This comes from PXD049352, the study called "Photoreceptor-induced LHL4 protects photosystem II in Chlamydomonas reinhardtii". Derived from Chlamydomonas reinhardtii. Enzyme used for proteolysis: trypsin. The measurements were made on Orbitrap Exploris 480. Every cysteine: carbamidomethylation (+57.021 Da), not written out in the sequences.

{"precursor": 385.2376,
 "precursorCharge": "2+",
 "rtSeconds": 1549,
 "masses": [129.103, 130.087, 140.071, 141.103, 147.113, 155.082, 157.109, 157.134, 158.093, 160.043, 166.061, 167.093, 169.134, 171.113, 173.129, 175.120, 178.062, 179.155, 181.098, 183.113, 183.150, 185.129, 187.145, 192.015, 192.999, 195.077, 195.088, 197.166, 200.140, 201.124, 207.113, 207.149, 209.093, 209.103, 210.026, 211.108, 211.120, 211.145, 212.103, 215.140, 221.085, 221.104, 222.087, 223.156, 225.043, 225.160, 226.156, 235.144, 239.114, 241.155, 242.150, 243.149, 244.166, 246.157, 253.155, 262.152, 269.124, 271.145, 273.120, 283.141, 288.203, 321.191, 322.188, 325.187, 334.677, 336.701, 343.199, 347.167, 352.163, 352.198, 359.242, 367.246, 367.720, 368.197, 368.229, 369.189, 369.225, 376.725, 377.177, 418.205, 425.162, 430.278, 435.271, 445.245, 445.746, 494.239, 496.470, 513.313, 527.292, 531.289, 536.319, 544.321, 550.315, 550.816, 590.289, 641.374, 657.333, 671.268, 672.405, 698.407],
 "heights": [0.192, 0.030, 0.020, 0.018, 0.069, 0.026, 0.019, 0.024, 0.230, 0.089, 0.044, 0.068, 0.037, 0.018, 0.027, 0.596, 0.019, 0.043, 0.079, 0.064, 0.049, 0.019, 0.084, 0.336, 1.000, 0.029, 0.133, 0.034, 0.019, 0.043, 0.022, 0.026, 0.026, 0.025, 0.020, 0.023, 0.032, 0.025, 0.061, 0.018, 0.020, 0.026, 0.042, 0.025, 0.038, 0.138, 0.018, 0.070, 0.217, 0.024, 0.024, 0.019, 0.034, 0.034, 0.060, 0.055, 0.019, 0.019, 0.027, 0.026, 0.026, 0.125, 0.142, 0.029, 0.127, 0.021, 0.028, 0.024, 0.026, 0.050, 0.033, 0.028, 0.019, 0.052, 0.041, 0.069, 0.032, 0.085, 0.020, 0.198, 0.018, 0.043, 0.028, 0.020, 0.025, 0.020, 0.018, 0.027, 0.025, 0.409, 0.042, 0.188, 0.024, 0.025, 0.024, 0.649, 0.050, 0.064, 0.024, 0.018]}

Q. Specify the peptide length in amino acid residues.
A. Residue count: 7.

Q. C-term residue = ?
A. Arginine, R.

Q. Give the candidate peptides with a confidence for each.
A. KPNAIAR
Estimated probability: 0.99
Other candidates: none

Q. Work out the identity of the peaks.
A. 157.109 is y1-H2O | 158.093 is y1-NH3 | 175.120 is y1 | 226.156 is b2 | 246.157 is y2 | 283.141 is int. PNA | 321.191 is y6^2 | 322.188 is b3-H2O | 359.242 is y3 | 376.725 is prec-NH3^2 | 430.278 is y4 | 527.292 is y5-NH3 | 544.321 is y5 | 641.374 is y6

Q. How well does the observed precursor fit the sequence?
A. The calculated m/z equals 385.2376; accordingly, the error equals 0.0 ppm.

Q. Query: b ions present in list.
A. b2.

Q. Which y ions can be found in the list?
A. y1, y2, y3, y4, y5 and y6.